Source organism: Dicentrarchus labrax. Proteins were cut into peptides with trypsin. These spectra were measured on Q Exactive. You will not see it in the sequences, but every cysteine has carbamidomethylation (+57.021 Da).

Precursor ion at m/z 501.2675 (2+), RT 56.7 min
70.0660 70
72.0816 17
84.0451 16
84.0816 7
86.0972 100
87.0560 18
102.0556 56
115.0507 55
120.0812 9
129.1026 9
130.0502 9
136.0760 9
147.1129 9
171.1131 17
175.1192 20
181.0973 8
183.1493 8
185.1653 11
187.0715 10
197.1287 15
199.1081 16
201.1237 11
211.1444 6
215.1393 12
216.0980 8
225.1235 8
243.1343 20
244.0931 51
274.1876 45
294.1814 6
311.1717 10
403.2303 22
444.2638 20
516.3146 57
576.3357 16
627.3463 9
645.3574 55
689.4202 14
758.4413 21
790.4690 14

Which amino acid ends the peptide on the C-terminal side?
Arginine (R)

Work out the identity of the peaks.
- y1 +R, 175.1192
- y2 +V, 274.1876
- y3 +E, 403.2303
- y4 +L, 516.3146
- y5 +E, 645.3574
- y6 +L, 758.4413
- b2 +GG, 115.0507
- b3 +E, 244.0931
- y5-H2O, 627.3463
- a2, 87.0560
- a3, 216.0980
- internal-GE, 187.0715
- internal-EL-CO, 215.1393
- internal-EL-H2O, 225.1235
- internal-EL, 243.1343
- V immonium, 72.0816
- E-H2O immonium, 84.0451
- L/I immonium, 86.0972
- E immonium, 102.0556

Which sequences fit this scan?
GGELELEVR
ID confidence: almost certain, 99%

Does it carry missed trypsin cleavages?
No, none.

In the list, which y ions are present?
y1, y2, y3, y4, y5 and y6.

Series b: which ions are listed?
b2 and b3.

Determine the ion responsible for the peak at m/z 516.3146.
Peak at m/z 516.3146, assigned y4: the last 4 residues (LEVR), charge 1+.